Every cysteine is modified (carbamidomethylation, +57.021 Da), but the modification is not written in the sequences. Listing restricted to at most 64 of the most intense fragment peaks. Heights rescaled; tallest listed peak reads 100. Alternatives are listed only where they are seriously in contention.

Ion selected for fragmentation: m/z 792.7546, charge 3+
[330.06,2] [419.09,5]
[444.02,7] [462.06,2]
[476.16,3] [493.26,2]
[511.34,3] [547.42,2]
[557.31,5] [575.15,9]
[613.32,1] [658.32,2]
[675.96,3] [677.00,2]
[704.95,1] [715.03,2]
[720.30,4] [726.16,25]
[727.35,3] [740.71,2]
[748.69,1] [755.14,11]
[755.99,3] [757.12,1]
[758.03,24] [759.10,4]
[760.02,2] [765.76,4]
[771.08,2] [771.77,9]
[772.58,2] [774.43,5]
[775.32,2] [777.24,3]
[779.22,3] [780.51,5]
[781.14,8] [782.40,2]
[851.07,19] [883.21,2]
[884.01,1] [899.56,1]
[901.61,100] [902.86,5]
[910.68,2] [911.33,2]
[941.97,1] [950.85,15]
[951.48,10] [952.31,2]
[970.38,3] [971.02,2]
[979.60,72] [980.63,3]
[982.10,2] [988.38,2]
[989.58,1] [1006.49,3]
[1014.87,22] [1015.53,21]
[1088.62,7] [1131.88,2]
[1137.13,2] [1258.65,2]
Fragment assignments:
1258.65  y11
444.02  y12³⁺
771.77  y14²⁺
851.07  y16²⁺
901.61  y17²⁺
979.60  y19²⁺
1014.87  y20²⁺
1088.62  y21²⁺
755.14  y22³⁺
419.09  b4
575.15  b6
777.24  b8
1015.53  b20²⁺
779.22  y7-H2O
970.38  y19-H2O²⁺
781.14  b16-H2O²⁺
726.16  y6 or y21³⁺
950.85  b19²⁺ or y18²⁺
Putative IDs:
1. ISM(ox)AGVTTGNVAYLANAIHEVTK, probability 99%
Mods: oxidation on M3
Formula: C103H170N28O34S
Monoisotopic mass: 2375.2155 Da
Bond coverage: 11 of 22
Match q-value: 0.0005
Observed mass: 2375.242 Da
Residues the ladder does not order: G5-V6, N10-V11, Y13-E20, V21-K23

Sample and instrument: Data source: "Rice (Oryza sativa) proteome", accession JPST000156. The sample under study is from Oryza sativa. Sample details: material: undifferentiated cultured cells; extract: tryptic digest; fraction: IEF fraction 5. Proteolytic enzyme: trypsin. Acquired on LTQ Orbitrap. Expect fragment mass errors of up to 0.5 m/z.